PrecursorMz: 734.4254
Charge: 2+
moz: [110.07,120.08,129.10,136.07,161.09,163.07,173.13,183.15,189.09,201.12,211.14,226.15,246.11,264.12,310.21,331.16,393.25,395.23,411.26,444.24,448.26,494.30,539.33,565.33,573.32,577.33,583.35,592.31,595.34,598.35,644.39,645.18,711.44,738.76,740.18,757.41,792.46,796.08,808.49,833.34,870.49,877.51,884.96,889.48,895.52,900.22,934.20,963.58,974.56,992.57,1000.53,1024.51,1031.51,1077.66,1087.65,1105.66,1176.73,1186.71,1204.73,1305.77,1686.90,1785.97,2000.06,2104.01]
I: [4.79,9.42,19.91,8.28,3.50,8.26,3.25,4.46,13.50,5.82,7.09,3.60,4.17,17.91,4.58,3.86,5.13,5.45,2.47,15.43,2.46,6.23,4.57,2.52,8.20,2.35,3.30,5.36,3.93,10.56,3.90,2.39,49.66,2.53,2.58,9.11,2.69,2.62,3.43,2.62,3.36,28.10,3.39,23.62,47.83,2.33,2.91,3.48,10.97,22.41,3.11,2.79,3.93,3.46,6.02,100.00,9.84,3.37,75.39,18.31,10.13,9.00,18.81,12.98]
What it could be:
  KPTLSALPSPLVTSG (confidence 99%)
Molecular formula: C66H114N16O21 | Theoretical neutral mass: 1466.8344 Da | Matched intensity: 73% | Protein match: Leukocyte immunoglobulin-like receptor subfamily B member 4 (LILRB4, Q8NHJ6) | Residues the ladder does not order: K1-P2, T3-A6, S14-G15
Annotation: [(161.09, "internal TS-CO"), (163.07, "y2"), (173.13, "internal LS-CO"), (183.15, "internal LP-CO"), (189.09, "internal TS"), (201.12, "internal LS"), (211.14, "internal LP"), (226.15, "b2"), (246.11, "y3-H2O"), (264.12, "y3"), (310.21, "internal PLV"), (395.23, "internal LPSP"), (411.26, "internal PLVT"), (448.26, "b9^2+"), (494.30, "internal PSPLV"), (573.32, "y6"), (583.35, "internal PTLSAL"), (595.34, "internal PSPLVT"), (598.35, "b6"), (644.39, "b13-H2O^2+"), (711.44, "b7"), (757.41, "y8"), (808.49, "b8"), (870.49, "y9"), (877.51, "b9-H2O"), (895.52, "b9"), (974.56, "b10-H2O"), (992.57, "b10"), (1077.66, "a11"), (1087.65, "b11-H2O"), (1105.66, "b11"), (1176.73, "a12"), (1186.71, "b12-H2O"), (1204.73, "b12"), (1305.77, "b13")]

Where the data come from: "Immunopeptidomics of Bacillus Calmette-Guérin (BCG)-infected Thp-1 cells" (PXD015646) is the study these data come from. Sample details: organism: Homo sapiens infected with Mycobacterium bovis BCG; strain: THP-1; material: macrophage-like cells (PMA-differentiated); treatment: infection with BCG-GFP; extract: HLA class I-bound peptides (W6/32 immunoprecipitation); fraction: pooled even HPLC fractions. The peptides were not produced by a protease digestion step. Spectra were acquired on Orbitrap Fusion Lumos.